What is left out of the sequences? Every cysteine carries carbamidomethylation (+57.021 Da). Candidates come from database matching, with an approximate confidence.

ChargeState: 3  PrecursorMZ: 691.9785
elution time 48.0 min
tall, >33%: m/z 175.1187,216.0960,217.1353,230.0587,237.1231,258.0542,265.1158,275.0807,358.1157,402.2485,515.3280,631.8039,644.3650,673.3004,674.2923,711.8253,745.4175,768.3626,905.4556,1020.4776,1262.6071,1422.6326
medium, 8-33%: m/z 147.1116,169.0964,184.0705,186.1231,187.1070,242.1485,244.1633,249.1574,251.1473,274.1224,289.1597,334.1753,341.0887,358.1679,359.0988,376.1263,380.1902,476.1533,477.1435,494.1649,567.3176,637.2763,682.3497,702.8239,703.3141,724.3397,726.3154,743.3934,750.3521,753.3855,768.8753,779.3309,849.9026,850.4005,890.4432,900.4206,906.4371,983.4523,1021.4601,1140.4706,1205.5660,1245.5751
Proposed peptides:
1) CNTYLCGGKDCTELLNR (confidence 99%)
Modifications: only the fixed ones
Theoretical neutral mass: 2072.9078 Da
Neutral mass: 2072.914 Da
Stretches of unproven order: C1-N2, G7-K9
Explained peaks: y1 175.12 | y12++ 711.83 | b2 275.08 | y8 1020.48 | y11 1262.61 | y6 745.42 | y4 515.33 | b2-NH3 258.05 | internal-TY-CO 237.12 | y7 905.46 | y3 402.25 | b3-H2O 358.12 | y13++ 768.36 | y12 1422.63 | internal-TY 265.12 | y11++ 631.80 | internal-NT 216.10 | y5 644.37 | b3 376.13 | y2 289.16 | y15++ 900.42 | internal-GK 186.12 | y12-NH3++ 703.31 | b3-NH3 359.10 | y14++ isotope 850.40 | y14++ 849.90 | y12-H2O++ 702.82 | internal-GGKD 358.17 | internal-LC 274.12 | y11-NH3 1245.58

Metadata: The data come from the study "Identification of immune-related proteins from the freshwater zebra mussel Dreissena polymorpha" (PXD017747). The sample was taken from Dreissena polymorpha. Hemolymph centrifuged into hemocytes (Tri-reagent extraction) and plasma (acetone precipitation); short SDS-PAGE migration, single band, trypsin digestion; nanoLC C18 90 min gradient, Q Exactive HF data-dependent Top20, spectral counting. Peptides were generated by digestion with trypsin. The spectra were recorded on Q Exactive HF.